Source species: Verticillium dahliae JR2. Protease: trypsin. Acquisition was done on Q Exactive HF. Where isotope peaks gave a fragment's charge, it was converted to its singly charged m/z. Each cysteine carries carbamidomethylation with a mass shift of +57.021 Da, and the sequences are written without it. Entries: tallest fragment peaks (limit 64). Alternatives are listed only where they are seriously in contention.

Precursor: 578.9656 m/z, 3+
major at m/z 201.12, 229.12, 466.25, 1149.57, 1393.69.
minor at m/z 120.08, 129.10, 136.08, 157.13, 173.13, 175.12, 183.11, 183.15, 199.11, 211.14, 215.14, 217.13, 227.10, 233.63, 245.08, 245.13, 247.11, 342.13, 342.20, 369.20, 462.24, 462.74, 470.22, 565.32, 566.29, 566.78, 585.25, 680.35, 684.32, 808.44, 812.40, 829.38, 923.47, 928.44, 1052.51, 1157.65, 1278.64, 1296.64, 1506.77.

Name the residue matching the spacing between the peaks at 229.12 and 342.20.
The peaks are 113.08 apart, matching leucine or isoleucine (L/I) with residue mass 113.08.

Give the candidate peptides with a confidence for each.
1. VEIPFPEDKDVPGHR (confidence 99%)

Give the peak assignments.
- y(10), 1149.57
- b(2), 229.12
- a(2), 201.12
- y(12), 1393.69
- y(4), 466.25
- int PF-CO, 217.13
- y(11), 1296.64
- y(5), 565.32
- int PF, 245.13
- y(6), 680.35
- y(13), 1506.77
- y(7), 808.44
- y(8), 923.47
- y(1), 175.12
- int PEDKD, 585.25
- int PED, 342.13
- imm. F, 120.08
- int PE, 227.10
- int PEDKDV, 684.32
- int PEDK, 470.22
- y(9), 1052.51
- y(4)++, 233.63
- int IP-CO, 183.15
- int IP, 211.14
- y(3), 369.20
- int PE-CO, 199.11
- y(8)++ 13C, 462.74
- b(3), 342.20
- y(8)++, 462.24
- int ED, 245.08

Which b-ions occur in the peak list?
b2 and b3.

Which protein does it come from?
Methylglutaconyl-CoA hydratase (BJF96_g4954, A0A2J8ER99), residues 238 to 252.

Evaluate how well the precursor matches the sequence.
A theoretical m/z of 578.9652 puts the error at +0.7 ppm.